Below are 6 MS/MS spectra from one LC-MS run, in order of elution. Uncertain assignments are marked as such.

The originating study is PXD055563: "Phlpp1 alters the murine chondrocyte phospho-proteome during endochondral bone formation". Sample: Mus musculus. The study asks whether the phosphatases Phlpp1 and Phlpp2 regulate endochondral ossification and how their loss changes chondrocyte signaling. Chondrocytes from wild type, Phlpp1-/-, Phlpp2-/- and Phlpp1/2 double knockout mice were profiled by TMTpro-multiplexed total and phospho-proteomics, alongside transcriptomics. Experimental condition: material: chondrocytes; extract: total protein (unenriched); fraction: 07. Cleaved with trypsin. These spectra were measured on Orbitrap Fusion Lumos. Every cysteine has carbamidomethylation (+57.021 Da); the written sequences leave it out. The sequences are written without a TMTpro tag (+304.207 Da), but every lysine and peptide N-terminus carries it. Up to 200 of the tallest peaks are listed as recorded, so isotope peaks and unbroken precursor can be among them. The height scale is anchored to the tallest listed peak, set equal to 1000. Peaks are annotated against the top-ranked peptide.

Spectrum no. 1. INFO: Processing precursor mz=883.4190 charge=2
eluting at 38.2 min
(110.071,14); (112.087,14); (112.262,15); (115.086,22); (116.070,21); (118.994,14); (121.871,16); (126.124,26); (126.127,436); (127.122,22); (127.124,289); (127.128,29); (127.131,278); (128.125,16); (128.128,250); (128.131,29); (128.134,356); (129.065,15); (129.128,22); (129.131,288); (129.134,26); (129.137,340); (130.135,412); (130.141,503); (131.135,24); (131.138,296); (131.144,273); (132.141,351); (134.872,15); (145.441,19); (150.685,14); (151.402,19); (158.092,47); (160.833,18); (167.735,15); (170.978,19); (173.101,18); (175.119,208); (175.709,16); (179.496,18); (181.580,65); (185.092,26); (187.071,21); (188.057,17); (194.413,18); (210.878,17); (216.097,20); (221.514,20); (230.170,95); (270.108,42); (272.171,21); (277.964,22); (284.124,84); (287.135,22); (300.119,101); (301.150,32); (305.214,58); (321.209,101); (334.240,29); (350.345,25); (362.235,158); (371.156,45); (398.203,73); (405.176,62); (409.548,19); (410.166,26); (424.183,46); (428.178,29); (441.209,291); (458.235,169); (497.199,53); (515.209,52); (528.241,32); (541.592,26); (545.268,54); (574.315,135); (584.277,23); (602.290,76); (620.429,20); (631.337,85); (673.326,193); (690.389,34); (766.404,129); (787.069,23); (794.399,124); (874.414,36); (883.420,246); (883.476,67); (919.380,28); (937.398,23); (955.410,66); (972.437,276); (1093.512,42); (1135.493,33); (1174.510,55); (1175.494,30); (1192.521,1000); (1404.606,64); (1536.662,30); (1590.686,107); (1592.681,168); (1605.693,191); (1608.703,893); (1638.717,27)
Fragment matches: y1 +R 175.12 | y4 +PGE 458.24 | y5 +S 545.27 | y6 +G 602.29 | y7 +A 673.33 | y10 +P[+15.9949]GE 972.44 | y11 +Y 1135.49 | y12 +G 1192.52 | y14 +PD 1404.61 | b1 +G 362.24 | b3 +PD 574.32 | b4 +G 631.34 | b5 +Y 794.40 | b8 +P[+15.9949]GE 1093.51 | y1-NH3 158.09 | y2-NH3 287.14 | y4-NH3 441.21 | y5-NH3 528.24 | y6-H2O 584.28 | y10-NH3 955.41 | y12-H2O 1174.51 | y12-NH3 1175.49 | a1 334.24 | a5 766.40 | prec-H2O²⁺ 874.41 | prec²⁺ 883.42 | internal AG 129.07 | internal SP 185.09 | internal GE 187.07 | internal AGS 216.10 | internal PDG 270.11 | internal PGE 284.12 | internal P[+15.9949]GE 300.12 | internal P[+15.9949]GEA 371.16 | internal P[+15.9949]GEAG 428.18 | internal P[+15.9949]GEAGS 515.21 | imm(R-NH3) 112.09 | tag ion 305.21 | tag reporter 126.12 | tag reporter 126.13 | tag reporter 127.12 | tag reporter 127.12 | tag reporter 127.13 | tag reporter 127.13 | tag reporter 128.13 | tag reporter 128.13 | tag reporter 128.13 | tag reporter 128.13 | tag reporter 129.13 | tag reporter 129.13 | tag reporter 129.13 | tag reporter 129.14 | tag reporter 130.14 | tag reporter 130.14 | tag reporter 131.14 | tag reporter 131.14 | tag reporter 131.14 | tag reporter 132.14
Peptide: GPDGYP[+15.9949]GEAGSPGER, moderate, 70% or none of these, very low, 30%

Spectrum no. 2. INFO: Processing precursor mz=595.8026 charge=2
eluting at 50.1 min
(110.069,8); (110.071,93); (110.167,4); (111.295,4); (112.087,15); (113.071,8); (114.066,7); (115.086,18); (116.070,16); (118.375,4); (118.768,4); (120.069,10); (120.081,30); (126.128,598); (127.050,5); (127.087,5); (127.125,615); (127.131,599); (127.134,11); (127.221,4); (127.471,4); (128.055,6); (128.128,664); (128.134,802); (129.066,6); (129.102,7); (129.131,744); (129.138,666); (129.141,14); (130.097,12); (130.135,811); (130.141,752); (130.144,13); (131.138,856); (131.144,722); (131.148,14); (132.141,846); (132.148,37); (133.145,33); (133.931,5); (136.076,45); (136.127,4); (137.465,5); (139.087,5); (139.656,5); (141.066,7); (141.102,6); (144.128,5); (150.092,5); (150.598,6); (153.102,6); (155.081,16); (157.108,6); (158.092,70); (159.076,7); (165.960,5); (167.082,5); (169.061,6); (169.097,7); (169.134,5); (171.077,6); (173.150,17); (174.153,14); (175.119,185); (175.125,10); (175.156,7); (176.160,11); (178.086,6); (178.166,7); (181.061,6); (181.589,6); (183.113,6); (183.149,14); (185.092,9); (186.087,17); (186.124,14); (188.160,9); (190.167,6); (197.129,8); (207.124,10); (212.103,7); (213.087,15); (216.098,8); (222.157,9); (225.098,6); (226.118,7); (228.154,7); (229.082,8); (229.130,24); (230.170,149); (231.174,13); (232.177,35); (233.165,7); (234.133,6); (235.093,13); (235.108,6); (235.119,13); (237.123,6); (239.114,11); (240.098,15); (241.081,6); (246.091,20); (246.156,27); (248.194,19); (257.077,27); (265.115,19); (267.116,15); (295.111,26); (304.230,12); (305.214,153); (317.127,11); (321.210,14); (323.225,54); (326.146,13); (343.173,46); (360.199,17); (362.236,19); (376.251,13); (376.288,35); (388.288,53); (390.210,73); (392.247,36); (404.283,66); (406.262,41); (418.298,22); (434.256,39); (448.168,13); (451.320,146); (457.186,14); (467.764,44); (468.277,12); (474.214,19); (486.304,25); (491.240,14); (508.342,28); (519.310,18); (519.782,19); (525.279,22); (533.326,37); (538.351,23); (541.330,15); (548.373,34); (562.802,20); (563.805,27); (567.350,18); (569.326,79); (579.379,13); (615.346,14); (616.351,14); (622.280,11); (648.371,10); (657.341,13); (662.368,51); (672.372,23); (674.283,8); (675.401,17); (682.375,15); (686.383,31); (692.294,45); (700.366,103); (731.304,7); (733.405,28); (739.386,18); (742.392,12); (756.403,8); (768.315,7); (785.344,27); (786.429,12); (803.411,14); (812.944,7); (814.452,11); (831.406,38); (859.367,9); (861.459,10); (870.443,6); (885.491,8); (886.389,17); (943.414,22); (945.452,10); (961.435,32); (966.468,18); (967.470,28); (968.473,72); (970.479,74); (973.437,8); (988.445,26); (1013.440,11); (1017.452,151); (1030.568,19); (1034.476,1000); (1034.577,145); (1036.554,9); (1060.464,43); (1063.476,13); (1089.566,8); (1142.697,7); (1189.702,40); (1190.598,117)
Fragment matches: y1 +R 175.12 | y2 +A 246.16 | y3 +N 360.20 | y4 +M 491.24 | y5 +M 622.28 | y6 +Y 785.34 | b1 +T 406.26 | b2 +Y 569.33 | b3 +M 700.37 | b4 +M 831.41 | b5 +N 945.45 | y1-H2O 157.11 | y1-NH3 158.09 | y2-NH3 229.13 | y3-NH3 343.17 | y4-NH3 474.21 | y6-NH3 768.32 | a2 541.33 | a3 672.37 | a4 803.41 | prec 1190.60 | imm(R-NH3) 112.09 | imm(Y) 136.08 | tag ion 305.21 | tag reporter 126.13 | tag reporter 127.13 | tag reporter 127.13 | tag reporter 127.13 | tag reporter 128.13 | tag reporter 128.13 | tag reporter 129.13 | tag reporter 129.14 | tag reporter 129.14 | tag reporter 130.14 | tag reporter 130.14 | tag reporter 130.14 | tag reporter 131.14 | tag reporter 131.14 | tag reporter 131.15 | tag reporter 132.14 | tag reporter 132.15 | tag reporter 133.15
Peptide: TYMMNAR, very high, 99%
Formula: C44[13C]7H84N12[15N]2O14S2
Error: -0.2 ppm
Residues whose order the peaks leave open: none

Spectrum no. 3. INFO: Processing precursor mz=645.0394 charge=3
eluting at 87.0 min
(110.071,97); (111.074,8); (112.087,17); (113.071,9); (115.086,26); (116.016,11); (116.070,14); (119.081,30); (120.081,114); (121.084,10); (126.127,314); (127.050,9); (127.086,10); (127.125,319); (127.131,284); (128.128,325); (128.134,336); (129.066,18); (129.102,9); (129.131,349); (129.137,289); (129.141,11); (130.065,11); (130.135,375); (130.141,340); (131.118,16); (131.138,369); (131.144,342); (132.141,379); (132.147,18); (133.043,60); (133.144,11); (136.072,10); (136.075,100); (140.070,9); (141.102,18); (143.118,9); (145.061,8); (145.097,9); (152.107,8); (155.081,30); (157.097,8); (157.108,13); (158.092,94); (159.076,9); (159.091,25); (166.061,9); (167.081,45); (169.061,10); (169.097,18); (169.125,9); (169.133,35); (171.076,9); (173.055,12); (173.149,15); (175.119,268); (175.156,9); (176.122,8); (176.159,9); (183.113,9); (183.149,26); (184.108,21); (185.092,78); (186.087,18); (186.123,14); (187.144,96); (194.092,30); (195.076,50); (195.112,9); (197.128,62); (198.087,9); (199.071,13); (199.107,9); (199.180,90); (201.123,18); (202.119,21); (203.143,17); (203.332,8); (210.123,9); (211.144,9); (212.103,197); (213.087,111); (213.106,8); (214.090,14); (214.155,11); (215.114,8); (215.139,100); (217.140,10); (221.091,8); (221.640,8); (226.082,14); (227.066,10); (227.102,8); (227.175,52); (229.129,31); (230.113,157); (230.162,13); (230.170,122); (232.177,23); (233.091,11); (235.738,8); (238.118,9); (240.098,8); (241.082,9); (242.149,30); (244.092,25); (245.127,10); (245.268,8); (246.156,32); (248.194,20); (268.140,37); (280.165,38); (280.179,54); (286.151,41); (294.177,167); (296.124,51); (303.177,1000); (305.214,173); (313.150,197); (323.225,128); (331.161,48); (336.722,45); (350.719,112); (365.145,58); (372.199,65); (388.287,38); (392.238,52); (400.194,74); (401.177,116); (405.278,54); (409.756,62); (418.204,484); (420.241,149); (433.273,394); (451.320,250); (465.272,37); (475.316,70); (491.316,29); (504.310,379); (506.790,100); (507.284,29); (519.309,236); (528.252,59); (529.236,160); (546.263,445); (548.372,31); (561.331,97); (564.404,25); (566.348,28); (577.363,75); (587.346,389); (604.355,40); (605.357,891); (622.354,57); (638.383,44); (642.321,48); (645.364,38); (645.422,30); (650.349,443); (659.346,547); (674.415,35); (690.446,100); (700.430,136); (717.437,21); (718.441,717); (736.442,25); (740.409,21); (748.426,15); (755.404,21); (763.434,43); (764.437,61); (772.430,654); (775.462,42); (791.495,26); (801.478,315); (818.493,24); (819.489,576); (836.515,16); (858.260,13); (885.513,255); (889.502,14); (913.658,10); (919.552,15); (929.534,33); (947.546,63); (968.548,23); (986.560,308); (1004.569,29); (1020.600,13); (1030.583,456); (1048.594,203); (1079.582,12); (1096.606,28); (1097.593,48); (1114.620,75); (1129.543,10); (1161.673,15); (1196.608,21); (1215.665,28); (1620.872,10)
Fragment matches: y1 +R 175.12 | y2 +A 246.16 | y3 +G 303.18 | y4 +N[+0.9840] 418.20 | y5 +Q 546.26 | y6 +I 659.35 | y7 +L 772.43 | y8 +L 885.51 | y9 +T 986.56 | y10 +Q 1114.62 | y11 +T 1215.67 | b1 +Q 433.27 | b2 +A 504.31 | b3 +T 605.36 | b4 +L 718.44 | b5 +T 819.49 | b6 +Q 947.55 | b7 +T 1048.59 | b8 +L 1161.67 | y1-H2O 157.11 | y1-NH3 158.09 | y2-NH3 229.13 | y3-NH3 286.15 | y4-H2O 400.19 | y4-NH3 401.18 | y5-NH3 529.24 | y6-NH3 642.32 | y7-NH3 755.40 | y9-H2O 968.55 | y10-H2O 1096.61 | y10-NH3 1097.59 | b3-H2O 587.35 | b4-H2O 700.43 | b5-H2O 801.48 | b6-H2O 929.53 | b7-H2O 1030.58 | a1 405.28 | a3 577.36 | a4 690.45 | a5 791.50 | a6 919.55 | a7 1020.60 | internal GA 129.07 | internal N[+0.9840]G-CO 145.06 | internal N[+0.9840]G 173.06 | internal TL-CO 187.14 | internal TL-H2O 197.13 | internal LL-CO 199.18 | internal TQ-CO 202.12 | internal TQ-H2O 212.10 | internal IQ-CO 214.16 | internal TL 215.14 | internal LL 227.18 | internal TQ 230.11 | internal IQ 242.15 | internal QN[+0.9840] 244.09 | internal TQT-H2O 313.15 | internal TQT 331.16 | imm(R-NH3) 112.09 | tag ion 305.21 | tag reporter 126.13 | tag reporter 127.13 | tag reporter 127.13 | tag reporter 128.13 | tag reporter 128.13 | tag reporter 129.13 | tag reporter 129.14 | tag reporter 129.14 | tag reporter 130.14 | tag reporter 130.14 | tag reporter 131.14 | tag reporter 131.14 | tag reporter 132.14 | tag reporter 132.15 | tag reporter 133.14 | y1 isotope 176.12 | internal TQ-H2O isotope 213.11
Peptide: QATLTQTLLIQN[+0.9840]GAR, very high, 99%
Formula: C77[13C]7H146N22[15N]2O27
Error: -0.1 ppm
Residues whose order the peaks leave open: none

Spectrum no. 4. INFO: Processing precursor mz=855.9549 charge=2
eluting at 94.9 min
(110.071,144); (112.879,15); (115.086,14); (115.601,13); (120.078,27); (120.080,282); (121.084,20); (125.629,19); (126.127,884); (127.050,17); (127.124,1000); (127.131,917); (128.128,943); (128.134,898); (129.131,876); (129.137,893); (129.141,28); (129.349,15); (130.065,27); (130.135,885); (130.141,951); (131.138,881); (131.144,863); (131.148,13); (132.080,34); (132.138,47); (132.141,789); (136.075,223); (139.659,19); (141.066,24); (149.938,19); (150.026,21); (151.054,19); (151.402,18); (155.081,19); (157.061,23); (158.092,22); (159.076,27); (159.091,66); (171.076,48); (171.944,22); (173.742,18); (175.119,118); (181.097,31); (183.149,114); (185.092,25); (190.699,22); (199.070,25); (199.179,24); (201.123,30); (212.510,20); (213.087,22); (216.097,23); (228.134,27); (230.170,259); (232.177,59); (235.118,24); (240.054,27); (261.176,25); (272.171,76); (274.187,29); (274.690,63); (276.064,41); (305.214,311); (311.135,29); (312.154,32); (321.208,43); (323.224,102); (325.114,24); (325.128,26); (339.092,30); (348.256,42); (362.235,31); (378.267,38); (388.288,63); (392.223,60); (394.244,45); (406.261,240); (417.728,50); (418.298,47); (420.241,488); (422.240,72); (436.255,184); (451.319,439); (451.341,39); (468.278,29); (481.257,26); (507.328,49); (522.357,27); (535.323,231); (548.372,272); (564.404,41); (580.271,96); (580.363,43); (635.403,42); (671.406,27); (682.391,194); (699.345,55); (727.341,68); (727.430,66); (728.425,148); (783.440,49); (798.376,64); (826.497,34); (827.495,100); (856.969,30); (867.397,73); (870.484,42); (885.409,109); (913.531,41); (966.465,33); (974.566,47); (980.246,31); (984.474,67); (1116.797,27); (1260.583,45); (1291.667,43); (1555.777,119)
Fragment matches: y1 +K 451.32 | y2 +E 580.36 | y3 +F 727.43 | y4 +V 826.50 | y5 +S 913.53 | y8 +CFA 1291.67 | b1 +N[+0.9840] 420.24 | b2 +C 580.27 | b3 +F 727.34 | b4 +A 798.38 | b5 +S 885.41 | b6 +V 984.47 | b8 +FE 1260.58 | b5-H2O 867.40 | b6-H2O 966.47 | a3 699.35 | imm(F) 120.08 | tag ion 305.21 | tag reporter 126.13 | tag reporter 127.12 | tag reporter 127.13 | tag reporter 128.13 | tag reporter 128.13 | tag reporter 129.13 | tag reporter 129.14 | tag reporter 129.14 | tag reporter 130.14 | tag reporter 130.14 | tag reporter 131.14 | tag reporter 131.14 | tag reporter 131.15 | tag reporter 132.14 | tag reporter 132.14 | imm(F) isotope 121.08
Peptide: N[+0.9840]CFASVFEK, very high, 99%
Formula: C65[13C]14H121N13[15N]4O22S
Error: +0.5 ppm
Residues whose order the peaks leave open: none

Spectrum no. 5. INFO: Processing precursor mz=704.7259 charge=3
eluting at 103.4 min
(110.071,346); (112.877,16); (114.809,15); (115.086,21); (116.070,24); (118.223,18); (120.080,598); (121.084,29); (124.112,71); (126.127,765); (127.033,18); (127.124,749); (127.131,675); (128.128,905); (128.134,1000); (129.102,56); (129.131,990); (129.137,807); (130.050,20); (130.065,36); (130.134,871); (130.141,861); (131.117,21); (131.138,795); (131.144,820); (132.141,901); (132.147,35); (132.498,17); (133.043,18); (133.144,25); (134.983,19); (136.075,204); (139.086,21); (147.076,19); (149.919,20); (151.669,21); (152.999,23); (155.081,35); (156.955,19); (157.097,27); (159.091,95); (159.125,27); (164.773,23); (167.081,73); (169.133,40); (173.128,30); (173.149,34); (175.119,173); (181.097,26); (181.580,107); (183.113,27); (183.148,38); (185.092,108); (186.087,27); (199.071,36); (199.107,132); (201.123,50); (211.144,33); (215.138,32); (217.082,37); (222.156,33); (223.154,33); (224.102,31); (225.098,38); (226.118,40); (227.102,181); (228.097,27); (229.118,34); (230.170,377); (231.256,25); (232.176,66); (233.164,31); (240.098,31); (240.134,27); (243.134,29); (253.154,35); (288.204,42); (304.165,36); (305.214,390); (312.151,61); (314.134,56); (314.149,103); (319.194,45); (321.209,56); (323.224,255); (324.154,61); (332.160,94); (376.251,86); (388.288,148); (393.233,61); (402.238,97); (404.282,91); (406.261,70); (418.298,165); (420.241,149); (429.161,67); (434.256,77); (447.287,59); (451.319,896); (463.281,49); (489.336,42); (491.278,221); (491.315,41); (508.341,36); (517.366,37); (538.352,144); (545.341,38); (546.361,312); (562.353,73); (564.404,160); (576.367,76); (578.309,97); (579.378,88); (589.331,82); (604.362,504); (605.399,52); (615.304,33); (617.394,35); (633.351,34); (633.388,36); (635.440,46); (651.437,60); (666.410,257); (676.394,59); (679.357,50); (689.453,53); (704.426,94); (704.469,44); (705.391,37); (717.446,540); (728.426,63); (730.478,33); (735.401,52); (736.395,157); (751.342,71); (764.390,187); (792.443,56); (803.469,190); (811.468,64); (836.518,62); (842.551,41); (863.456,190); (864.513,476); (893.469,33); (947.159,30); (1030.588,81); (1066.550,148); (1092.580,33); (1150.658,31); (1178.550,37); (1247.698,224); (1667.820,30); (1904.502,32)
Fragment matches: y1 +K 451.32 | y2 +S 538.35 | y3 +L 651.44 | y4 +C 811.47 | y8 1247.70 | b1 +E 434.26 | b2 +G 491.28 | b3 +S 578.31 | b4 +W 764.39 | b5 +V 863.46 | a1 406.26 | a2 463.28 | a4 736.40 | internal PPE 324.15 | imm(C(cam)) 133.04 | imm(W) 159.09 | tag ion 305.21 | tag reporter 126.13 | tag reporter 127.12 | tag reporter 127.13 | tag reporter 128.13 | tag reporter 128.13 | tag reporter 129.13 | tag reporter 129.14 | tag reporter 130.13 | tag reporter 130.14 | tag reporter 131.14 | tag reporter 131.14 | tag reporter 132.14 | tag reporter 132.15 | tag reporter 133.14
Peptide: EGSWVPPELCLSK selected as M+2, very high, 99%
Formula: C83[13C]14H154N18[15N]4O27S
Residues whose order the peaks leave open: P6-L9

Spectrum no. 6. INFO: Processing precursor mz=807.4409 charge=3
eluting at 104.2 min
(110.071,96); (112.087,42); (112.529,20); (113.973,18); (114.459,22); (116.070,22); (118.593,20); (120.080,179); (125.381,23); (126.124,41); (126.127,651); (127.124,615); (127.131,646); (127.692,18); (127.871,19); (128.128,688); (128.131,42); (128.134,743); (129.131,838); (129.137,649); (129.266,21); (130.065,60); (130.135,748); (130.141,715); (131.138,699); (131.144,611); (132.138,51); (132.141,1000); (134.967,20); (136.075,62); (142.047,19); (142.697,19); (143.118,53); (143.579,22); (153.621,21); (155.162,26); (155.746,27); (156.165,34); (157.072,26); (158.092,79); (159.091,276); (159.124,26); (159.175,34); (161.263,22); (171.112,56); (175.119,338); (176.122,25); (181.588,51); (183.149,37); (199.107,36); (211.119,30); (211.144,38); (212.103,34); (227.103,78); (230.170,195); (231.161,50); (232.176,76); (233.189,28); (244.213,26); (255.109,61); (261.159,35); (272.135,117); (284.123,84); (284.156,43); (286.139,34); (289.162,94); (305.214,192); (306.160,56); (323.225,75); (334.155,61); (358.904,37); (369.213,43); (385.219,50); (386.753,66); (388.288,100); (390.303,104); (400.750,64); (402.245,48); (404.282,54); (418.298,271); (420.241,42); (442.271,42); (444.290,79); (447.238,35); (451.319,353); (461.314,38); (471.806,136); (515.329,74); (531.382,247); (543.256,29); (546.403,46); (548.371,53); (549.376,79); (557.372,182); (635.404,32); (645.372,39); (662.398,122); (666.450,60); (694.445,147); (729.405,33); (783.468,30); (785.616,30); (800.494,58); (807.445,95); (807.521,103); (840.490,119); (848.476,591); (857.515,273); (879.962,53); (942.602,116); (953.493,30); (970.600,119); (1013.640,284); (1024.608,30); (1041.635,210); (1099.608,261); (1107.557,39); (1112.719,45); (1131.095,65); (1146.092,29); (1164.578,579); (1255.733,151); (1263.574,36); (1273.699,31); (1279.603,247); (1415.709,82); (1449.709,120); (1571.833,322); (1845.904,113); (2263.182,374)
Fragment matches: y1 +R 175.12 | y2 +N 289.16 | y3 +L 402.25 | y4 +L 515.33 | y5 +F 662.40 | y6 +W 848.48 | y9 +GSD 1107.56 | y10 +G 1164.58 | y11 +D 1279.60 | y13 +AV 1449.71 | y17 1845.90 | b1 +R 461.31 | b1²⁺ 231.16 | b4 +IPE 800.49 | b4²⁺ 400.75 | b5 +G 857.52 | b6 +I 970.60 | b7 +A 1041.64 | b9 +VD 1255.73 | b13 1571.83 | y1-NH3 158.09 | y2-NH3 272.14 | y3-NH3 385.22 | y5-NH3 645.37 | b2-NH3 557.37 | b4-NH3 783.47 | b5-NH3 840.49 | b7-NH3 1024.61 | a2 546.40 | a6 942.60 | a7 1013.64 | internal GI-CO 143.12 | internal GI 171.11 | internal IP-CO 183.15 | internal PE-CO 199.11 | internal IP 211.14 | internal PE 227.10 | internal FL 261.16 | internal PEG 284.12 | internal AVD 286.14 | internal WF-CO 306.16 | internal WF 334.16 | internal WFL 447.24 | imm(R-NH3) 112.09 | imm(F) 120.08 | imm(W) 159.09 | tag ion 305.21 | tag reporter 126.12 | tag reporter 126.13 | tag reporter 127.12 | tag reporter 127.13 | tag reporter 128.13 | tag reporter 128.13 | tag reporter 128.13 | tag reporter 129.13 | tag reporter 129.14 | tag reporter 130.14 | tag reporter 130.14 | tag reporter 131.14 | tag reporter 131.14 | tag reporter 132.14 | tag reporter 132.14 | y1 isotope 176.12
Peptide: RIPEGIAVDGGSDWFLLNR selected as M+1, very high, 99%
Formula: C103[13C]7H172N28[15N]2O31
Residues whose order the peaks leave open: P3-E4, G11-D13